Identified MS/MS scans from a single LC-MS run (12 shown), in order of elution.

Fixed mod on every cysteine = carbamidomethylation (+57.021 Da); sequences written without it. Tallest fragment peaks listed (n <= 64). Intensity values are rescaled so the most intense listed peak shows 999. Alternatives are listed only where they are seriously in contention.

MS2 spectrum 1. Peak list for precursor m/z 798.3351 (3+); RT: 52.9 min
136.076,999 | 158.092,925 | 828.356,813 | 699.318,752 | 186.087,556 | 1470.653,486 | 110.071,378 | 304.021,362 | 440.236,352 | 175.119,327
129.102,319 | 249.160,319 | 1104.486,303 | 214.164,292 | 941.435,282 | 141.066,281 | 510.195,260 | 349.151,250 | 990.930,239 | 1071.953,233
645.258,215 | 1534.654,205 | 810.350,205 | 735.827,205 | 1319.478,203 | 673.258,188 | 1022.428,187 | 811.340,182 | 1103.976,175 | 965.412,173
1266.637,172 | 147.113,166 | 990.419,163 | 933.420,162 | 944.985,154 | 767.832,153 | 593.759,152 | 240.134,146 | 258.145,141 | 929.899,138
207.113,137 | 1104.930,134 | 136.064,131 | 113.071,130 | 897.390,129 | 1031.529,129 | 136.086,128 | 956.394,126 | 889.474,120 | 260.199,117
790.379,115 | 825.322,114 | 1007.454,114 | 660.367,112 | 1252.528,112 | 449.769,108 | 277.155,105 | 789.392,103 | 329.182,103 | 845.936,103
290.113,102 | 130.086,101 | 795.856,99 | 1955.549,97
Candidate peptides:
#1 NAYDAGEHPADM[Oxidation]YLEGSDQHR isolated at M+1	90%
Peak labels: immonium H at 110.071; immonium Y at 136.076; a2 at 158.092; y1 at 175.119; b2 at 186.087; int. YL-CO at 249.160; int. YL at 277.155; b3 at 349.151; y3 at 440.236; y6 at 699.318; y13++ at 767.832; y7-H2O at 810.350; y7-NH3 at 811.340; y7 at 828.356; y8 at 941.435; y17-NH3++ at 956.394; y18++ at 1022.428; y13-CH4SO at 1470.653; y13 at 1534.654

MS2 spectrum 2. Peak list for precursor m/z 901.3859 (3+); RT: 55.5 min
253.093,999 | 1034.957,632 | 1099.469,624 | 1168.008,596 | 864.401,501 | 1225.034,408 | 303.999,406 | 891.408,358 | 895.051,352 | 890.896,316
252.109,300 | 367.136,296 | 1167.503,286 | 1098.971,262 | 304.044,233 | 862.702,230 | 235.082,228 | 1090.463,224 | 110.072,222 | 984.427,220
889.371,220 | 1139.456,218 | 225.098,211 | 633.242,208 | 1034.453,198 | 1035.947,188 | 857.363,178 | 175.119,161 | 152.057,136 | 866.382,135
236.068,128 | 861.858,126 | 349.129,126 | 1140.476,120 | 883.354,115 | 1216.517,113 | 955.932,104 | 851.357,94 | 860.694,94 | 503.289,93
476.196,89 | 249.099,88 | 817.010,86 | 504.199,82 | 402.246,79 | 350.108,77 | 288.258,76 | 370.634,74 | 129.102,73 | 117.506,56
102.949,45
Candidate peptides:
#1 DHNHETGEGREWICDSCNTGLGR isolated at M+2	90%
Peak labels: immonium H at 110.072; y1 at 175.119; a2 at 225.098; b2-H2O at 235.082; int. HN at 252.109; b2 at 253.093; b3-H2O at 349.129; b3-NH3 at 350.108; b3 at 367.136; y4 at 402.246; y5 at 503.289; b4 at 504.199; b5 at 633.242; y8 at 864.401; y15++ at 890.896; p-NH3+++ at 895.051; y18++ at 1034.453; y18++ 13C at 1034.957; y19-NH3++ at 1090.463; y19++ at 1098.971; y19++ 13C at 1099.469; y10 at 1139.456; y20++ at 1167.503; y20++ 13C at 1168.008

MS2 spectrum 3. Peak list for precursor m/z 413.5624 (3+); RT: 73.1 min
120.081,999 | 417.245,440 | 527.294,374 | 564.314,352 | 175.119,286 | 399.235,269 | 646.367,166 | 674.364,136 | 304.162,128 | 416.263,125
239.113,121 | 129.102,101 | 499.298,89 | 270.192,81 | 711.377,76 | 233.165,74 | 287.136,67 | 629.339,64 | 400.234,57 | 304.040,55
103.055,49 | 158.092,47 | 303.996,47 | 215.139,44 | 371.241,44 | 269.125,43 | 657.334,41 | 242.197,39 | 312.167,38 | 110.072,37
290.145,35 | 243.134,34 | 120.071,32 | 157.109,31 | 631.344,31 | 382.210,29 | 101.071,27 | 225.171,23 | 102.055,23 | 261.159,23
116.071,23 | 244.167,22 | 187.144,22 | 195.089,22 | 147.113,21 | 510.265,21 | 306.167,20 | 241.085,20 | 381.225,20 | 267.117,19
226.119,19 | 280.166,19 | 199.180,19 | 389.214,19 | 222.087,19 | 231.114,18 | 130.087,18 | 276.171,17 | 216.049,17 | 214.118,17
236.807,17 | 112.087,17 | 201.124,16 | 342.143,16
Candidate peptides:
#1 RIEQFFIER isolated at M+1	99%
Peak labels: immonium Q at 101.071; immonium E at 102.055; immonium R-NH3 at 112.087; immonium F at 120.081; y1-H2O at 157.109; y1-NH3 at 158.092; y1 at 175.119; int. IE-CO at 215.139; int. FI-CO at 233.165; a2 at 242.197; int. IE at 243.134; int. FI at 261.159; b2 at 270.192; y2-NH3 at 287.136; y2 at 304.162; a3 at 371.241; b3-H2O at 381.225; b3-NH3 at 382.210; b3 at 399.235; y3 at 417.245; a4 at 499.298; b4-NH3 at 510.265; b4 at 527.294; y4 at 564.314; a5 at 646.367; b5-NH3 at 657.334; b5 at 674.364; y5 at 711.377

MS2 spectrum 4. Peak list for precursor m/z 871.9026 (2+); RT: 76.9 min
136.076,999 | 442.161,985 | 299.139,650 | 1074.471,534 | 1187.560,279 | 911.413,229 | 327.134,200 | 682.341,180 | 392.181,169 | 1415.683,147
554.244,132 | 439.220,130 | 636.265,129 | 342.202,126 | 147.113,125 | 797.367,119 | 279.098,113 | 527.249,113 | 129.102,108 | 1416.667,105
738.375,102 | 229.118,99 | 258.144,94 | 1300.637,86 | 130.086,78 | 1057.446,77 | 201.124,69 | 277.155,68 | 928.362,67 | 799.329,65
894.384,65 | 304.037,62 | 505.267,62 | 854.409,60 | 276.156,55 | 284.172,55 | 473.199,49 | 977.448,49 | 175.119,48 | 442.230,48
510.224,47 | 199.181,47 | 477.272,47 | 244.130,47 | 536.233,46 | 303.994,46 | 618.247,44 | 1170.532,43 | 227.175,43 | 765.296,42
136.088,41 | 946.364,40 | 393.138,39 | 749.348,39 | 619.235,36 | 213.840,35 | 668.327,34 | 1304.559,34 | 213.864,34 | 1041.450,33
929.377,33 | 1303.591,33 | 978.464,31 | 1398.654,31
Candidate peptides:
#1 YYDLLYNDKDYEK isolated at M+1	99%
Peak labels: y1-H2O at 129.102; y1-NH3 at 130.086; immonium Y at 136.076; y1 at 147.113; int. LL-CO at 199.181; int. DL-CO at 201.124; int. LL at 227.175; int. DL at 229.118; int. DK at 244.130; y2-H2O at 258.144; y2 at 276.156; int. LY at 277.155; int. YD at 279.098; a2 at 299.139; b2 at 327.134; int. DLL at 342.202; int. YDL at 392.181; int. YND at 393.138; y3 at 439.220; b3 at 442.161; int. NDKD at 473.199; int. YDLL at 505.267; y4-H2O at 536.233; y4 at 554.244; b5 at 668.327; y5 at 682.341; y6 at 797.367; y7-NH3 at 894.384; y7 at 911.413; y8-NH3 at 1057.446; y8 at 1074.471; b9-H2O at 1170.532; y9 at 1187.560; y10 at 1300.637; b10 at 1303.591; y11-NH3 at 1398.654; y11 at 1415.683

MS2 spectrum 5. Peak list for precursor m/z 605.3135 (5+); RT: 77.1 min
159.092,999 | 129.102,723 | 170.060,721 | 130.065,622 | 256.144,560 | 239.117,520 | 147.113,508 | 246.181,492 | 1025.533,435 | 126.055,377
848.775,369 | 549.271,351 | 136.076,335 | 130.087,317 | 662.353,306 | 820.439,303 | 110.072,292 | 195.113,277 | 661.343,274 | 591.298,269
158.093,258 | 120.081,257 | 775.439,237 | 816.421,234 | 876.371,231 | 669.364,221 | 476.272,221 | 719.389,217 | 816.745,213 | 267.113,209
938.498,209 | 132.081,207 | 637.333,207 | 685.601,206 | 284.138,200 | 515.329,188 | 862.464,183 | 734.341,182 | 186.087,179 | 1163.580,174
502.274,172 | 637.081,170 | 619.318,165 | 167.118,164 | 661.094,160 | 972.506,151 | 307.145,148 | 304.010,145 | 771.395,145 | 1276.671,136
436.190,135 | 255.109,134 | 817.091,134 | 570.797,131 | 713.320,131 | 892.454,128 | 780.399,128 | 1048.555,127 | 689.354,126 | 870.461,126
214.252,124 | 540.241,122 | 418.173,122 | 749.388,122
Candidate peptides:
#1 WPPPPPTEDHKVVHQLDEVTKDTEVK isolated at M+1	99%
Peak labels: immonium H at 110.072; y1-H2O at 129.102; y1-NH3 at 130.087; y1 at 147.113; immonium W at 159.092; y2 at 246.181; a2 at 256.144; b2 at 284.138; y4 at 476.272; y5 at 591.298; y6 at 719.389; y13++ at 771.395; y21+++ at 816.421; y7 at 820.439; y22+++ at 848.775; y15++ at 870.461; y9 at 1048.555; y10 at 1163.580; y11 at 1276.671

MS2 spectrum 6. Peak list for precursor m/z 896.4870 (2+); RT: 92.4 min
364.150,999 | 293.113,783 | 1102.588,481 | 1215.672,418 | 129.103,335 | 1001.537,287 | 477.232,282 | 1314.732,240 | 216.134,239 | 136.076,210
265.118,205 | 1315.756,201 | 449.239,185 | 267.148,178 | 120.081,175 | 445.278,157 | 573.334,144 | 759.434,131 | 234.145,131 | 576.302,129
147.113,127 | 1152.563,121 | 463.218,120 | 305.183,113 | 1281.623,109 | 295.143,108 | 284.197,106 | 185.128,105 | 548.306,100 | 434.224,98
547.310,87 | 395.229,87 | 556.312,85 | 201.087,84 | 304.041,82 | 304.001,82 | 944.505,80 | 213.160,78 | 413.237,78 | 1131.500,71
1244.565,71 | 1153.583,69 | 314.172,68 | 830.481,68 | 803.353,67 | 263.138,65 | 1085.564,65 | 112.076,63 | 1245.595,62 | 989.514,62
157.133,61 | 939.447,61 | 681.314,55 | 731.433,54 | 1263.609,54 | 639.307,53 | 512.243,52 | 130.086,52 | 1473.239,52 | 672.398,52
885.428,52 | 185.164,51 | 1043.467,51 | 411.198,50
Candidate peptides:
#1 YEAIVITGNASVQNAIK isolated at M+1	99%
Peak labels: y1-H2O at 129.103; y1-NH3 at 130.086; immonium Y at 136.076; y1 at 147.113; int. AI-CO at 157.133; int. AI at 185.128; int. IV-CO at 185.164; int. EA at 201.087; int. IV at 213.160; a2 at 265.118; int. AIV at 284.197; b2 at 293.113; int. EAI at 314.172; b3 at 364.150; int. EAIV at 413.237; y4 at 445.278; a4 at 449.239; b4 at 477.232; a5 at 548.306; y5-NH3 at 556.312; y5 at 573.334; b5 at 576.302; y6 at 672.398; y7 at 759.434; y8 at 830.481; y9 at 944.505; y10 at 1001.537; y11-NH3 at 1085.564; y11 at 1102.588; y12 at 1215.672; y13 at 1314.732

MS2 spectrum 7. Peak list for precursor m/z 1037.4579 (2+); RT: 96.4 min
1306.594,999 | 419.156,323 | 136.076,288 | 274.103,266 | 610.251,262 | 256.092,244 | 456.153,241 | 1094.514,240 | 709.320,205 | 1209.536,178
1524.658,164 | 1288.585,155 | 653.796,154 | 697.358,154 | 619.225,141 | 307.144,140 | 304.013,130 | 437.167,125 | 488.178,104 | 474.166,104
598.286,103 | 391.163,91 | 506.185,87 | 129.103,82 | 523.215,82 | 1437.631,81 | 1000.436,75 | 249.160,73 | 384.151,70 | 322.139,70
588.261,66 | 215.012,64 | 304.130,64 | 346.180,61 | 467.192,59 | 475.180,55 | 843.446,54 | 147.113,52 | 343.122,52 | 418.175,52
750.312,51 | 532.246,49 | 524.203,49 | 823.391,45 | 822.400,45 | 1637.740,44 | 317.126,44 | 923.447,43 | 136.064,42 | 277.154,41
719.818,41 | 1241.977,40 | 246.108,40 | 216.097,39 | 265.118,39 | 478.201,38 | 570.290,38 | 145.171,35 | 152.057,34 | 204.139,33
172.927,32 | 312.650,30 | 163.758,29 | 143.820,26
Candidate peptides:
#1 DGTYISMPN[Deamidated]GNTIVSSECK	98%
Peak labels: y1-H2O at 129.103; immonium Y at 136.076; y1 at 147.113; int. NT at 216.097; a3 at 246.108; int. YI-CO at 249.160; b3-H2O at 256.092; int. TY at 265.118; b3 at 274.103; int. YI at 277.154; int. GTY-H2O at 304.130; y2 at 307.144; int. GTY at 322.139; int. PN[Deamidated]GN at 384.151; y3-H2O at 418.175; b4-H2O at 419.156; b4 at 437.167; y4-NH3 at 506.185; y4 at 523.215; b5-H2O at 532.246; int. PN[Deamidated]GNTI at 598.286; y5 at 610.251; y12++ at 653.796; y6 at 709.320; b7-H2O at 750.312; y7 at 822.400; y8 at 923.447; y10 at 1094.514; y11 at 1209.536; y12-H2O at 1288.585; y12 at 1306.594; y13 at 1437.631; y14 at 1524.658; y15 at 1637.740

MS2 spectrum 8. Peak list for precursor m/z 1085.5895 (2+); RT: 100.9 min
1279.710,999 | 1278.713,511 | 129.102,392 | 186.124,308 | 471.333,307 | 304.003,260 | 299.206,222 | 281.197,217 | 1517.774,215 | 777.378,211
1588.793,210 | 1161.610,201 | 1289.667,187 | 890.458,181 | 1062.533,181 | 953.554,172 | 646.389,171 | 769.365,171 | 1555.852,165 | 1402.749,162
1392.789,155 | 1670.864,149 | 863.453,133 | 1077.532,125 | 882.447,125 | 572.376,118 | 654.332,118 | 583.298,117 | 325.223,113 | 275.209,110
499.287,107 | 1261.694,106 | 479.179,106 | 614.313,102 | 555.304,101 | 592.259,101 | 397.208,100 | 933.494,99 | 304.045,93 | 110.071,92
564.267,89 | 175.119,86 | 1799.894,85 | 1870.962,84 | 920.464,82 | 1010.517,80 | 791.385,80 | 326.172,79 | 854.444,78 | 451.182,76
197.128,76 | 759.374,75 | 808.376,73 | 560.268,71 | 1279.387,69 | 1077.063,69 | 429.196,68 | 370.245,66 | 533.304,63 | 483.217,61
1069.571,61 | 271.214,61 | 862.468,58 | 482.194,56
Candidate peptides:
#1 GKIAEDYIPLDAYFTPVKK isolated at M+2	99%
Peak labels: y1-H2O at 129.102; b2 at 186.124; a3 at 271.214; y2 at 275.209; b3-H2O at 281.197; b3 at 299.206; int. PVK at 325.223; int. PLD at 326.172; b4 at 370.245; int. PLDA at 397.208; int. IAED at 429.196; y4 at 471.333; int. AEDY at 479.179; b5 at 499.287; int. PLDAY at 560.268; y5 at 572.376; b6 at 614.313; b7-H2O at 759.374; b7 at 777.378; a8 at 862.468; b8 at 890.458; y8 at 953.554; y11-NH3 at 1261.694; y11 at 1278.713; y11 13C at 1279.710

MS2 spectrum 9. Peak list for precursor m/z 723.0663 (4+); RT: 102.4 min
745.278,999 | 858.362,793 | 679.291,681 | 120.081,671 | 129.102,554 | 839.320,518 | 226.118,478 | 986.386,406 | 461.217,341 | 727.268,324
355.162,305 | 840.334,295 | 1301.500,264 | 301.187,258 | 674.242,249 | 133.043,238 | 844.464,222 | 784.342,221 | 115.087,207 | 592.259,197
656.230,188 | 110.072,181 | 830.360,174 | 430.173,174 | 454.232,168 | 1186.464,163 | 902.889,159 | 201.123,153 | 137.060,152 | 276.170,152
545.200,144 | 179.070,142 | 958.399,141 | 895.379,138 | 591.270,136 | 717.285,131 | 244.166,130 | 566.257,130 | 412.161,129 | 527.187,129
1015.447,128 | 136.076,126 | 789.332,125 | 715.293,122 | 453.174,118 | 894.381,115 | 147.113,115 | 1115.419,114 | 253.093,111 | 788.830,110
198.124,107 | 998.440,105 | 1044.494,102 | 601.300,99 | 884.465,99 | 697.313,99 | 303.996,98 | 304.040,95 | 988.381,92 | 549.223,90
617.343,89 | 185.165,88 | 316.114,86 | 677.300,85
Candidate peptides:
#1 EYHDEALPQEVFKDAEFCSMCGPK isolated at M+2	99%
Peak labels: immonium H at 110.072; immonium F at 120.081; y1-H2O at 129.102; immonium C(cam) at 133.043; immonium Y at 136.076; y1 at 147.113; int. PQ-CO at 198.124; int. PQ at 226.118; y2 at 244.166; int. HD at 253.093; int. FK at 276.170; y3 at 301.187; int. DEA at 316.114; int. PQE at 355.162; b3-H2O at 412.161; b3 at 430.173; int. HDEA at 453.174; int. PQEV at 454.232; y4 at 461.217; b4-H2O at 527.187; b4 at 545.200; y5 at 592.259; int. PQEVF at 601.300; b5-H2O at 656.230; b5 at 674.242; y17+++ at 677.300; y6 at 679.291; y12++ at 715.293; a6 at 717.285; b6-H2O at 727.268; b6 at 745.278; y13++ at 788.830; y13++ 13C at 789.332; y7 at 839.320; b7 at 858.362; y15-NH3++ at 894.381; y15++ at 902.889; y16-NH3++ at 958.399; y8 at 986.386; y17++ at 1015.447; y9 at 1115.419; y10 at 1186.464; y11 at 1301.500

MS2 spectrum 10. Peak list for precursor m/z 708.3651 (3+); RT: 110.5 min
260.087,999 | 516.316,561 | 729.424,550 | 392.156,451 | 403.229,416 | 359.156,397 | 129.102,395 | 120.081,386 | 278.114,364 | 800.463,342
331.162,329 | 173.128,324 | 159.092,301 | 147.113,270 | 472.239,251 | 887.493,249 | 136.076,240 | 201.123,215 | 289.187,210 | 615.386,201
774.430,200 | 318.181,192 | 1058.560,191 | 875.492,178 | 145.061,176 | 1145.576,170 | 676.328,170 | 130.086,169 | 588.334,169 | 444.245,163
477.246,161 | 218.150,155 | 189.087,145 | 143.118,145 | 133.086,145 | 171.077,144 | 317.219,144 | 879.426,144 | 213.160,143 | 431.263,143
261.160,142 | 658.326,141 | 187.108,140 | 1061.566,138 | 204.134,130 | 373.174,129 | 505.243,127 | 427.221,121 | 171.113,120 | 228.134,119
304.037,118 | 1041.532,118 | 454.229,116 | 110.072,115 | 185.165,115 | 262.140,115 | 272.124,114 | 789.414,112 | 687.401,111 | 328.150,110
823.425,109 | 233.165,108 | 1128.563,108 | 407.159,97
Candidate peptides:
#1 SGDVLFGISTSGNSANVLNAAK isolated at M+1	99%
Peak labels: immonium F at 120.081; y1-H2O at 129.102; y1-NH3 at 130.086; int. GI-CO at 143.118; b2 at 145.061; y1 at 147.113; int. ST-H2O at 171.077; int. GI at 171.113; int. VL-CO at 185.165; int. ST at 189.087; y2-NH3 at 201.123; int. VL at 213.160; y2 at 218.150; int. LN at 228.134; int. LF-CO at 233.165; b3 at 260.087; int. LF at 261.160; int. GDV at 272.124; y3 at 289.187; int. LFG at 318.181; a4 at 331.162; b4 at 359.156; y4 at 403.229; int. LFGI at 431.263; y9++ at 444.245; b5-H2O at 454.229; b5 at 472.239; y5 at 516.316; y6 at 615.386; b7-H2O at 658.326; b7 at 676.328; y7 at 729.424; b8 at 789.414; y8 at 800.463; y9 at 887.493; y11-NH3 at 1041.532; y11 at 1058.560; y12-NH3 at 1128.563

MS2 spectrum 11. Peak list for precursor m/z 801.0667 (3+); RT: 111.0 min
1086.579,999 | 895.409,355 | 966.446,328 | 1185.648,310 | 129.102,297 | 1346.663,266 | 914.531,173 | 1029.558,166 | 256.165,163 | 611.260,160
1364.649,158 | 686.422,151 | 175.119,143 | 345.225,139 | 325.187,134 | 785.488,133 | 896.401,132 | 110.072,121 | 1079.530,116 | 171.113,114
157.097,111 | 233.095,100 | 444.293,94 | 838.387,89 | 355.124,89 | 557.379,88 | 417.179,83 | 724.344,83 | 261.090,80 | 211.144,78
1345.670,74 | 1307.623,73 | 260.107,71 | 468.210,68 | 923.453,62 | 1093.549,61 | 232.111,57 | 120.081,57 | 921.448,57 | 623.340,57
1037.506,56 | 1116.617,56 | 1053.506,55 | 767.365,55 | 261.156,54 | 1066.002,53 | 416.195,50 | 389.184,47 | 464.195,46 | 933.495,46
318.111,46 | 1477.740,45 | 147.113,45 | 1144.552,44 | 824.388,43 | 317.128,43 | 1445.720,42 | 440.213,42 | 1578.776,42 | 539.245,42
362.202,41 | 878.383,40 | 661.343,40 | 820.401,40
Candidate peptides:
#1 IGVGPSSSHTLGPMLAGNLFCER isolated at M+1	99%
Peak labels: immonium H at 110.072; immonium F at 120.081; b2 at 171.113; y1 at 175.119; y3 at 464.195; y4 at 611.260; y5 at 724.344; y6 at 838.387; y7-NH3 at 878.383; y7 at 895.409; b10 at 923.453; y8 at 966.446; y19++ at 1037.506; y20++ at 1066.002; y9 at 1079.530; y11 at 1307.623; y12 at 1364.649; y13 at 1477.740; y14 at 1578.776

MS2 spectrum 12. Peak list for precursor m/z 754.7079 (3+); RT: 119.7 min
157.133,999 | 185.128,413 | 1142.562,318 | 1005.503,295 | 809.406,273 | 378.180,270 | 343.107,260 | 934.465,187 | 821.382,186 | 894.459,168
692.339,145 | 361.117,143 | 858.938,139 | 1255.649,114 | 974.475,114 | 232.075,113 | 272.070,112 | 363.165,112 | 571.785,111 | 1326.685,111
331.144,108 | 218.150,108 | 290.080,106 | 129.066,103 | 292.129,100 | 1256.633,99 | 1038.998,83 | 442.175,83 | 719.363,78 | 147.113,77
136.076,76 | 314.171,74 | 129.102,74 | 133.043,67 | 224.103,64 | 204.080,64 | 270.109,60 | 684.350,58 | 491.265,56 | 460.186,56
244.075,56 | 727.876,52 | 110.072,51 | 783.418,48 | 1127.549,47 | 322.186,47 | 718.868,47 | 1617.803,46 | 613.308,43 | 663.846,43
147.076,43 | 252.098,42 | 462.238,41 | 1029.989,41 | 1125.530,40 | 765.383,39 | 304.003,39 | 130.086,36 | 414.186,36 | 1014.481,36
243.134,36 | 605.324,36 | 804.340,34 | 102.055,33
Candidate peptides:
#1 AIECAVYQALHAIESNICAK isolated at M+1	99%
Peak labels: immonium E at 102.055; immonium H at 110.072; y1-H2O at 129.102; y1-NH3 at 130.086; immonium C(cam) at 133.043; immonium Y at 136.076; y1 at 147.113; a2 at 157.133; b2 at 185.128; int. CA-CO at 204.080; y2 at 218.150; int. CA at 232.075; int. IE at 243.134; int. EC-H2O at 272.070; int. EC at 290.080; int. YQ at 292.129; b3 at 314.171; int. ALH at 322.186; int. CAV at 331.144; int. ECA-H2O at 343.107; int. ECA at 361.117; int. YQA at 363.165; y3 at 378.180; int. ECAV at 460.186; int. AVYQ at 462.238; y4 at 491.265; y10++ at 571.785; y12++ at 663.846; y6 at 692.339; y13-H2O++ at 718.868; y13-NH3++ at 719.363; y13++ at 727.876; y14++ at 809.406; y7 at 821.382; y15++ at 858.938; y16++ at 894.459; y8 at 934.465; y17++ at 974.475; y9 at 1005.503; y18-H2O++ at 1029.989; y18++ at 1038.998; y10-NH3 at 1125.530; y10 at 1142.562; y11 at 1255.649; y12 at 1326.685; y14 at 1617.803

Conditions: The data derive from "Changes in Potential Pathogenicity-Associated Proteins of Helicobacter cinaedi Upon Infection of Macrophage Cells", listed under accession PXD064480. Taxon: Helicobacter cinaedi CCUG 18818 = ATCC BAA-847. The sample: strain: ATCC BAA-847. The digestion used trypsin. Instrument used: Q Exactive HF.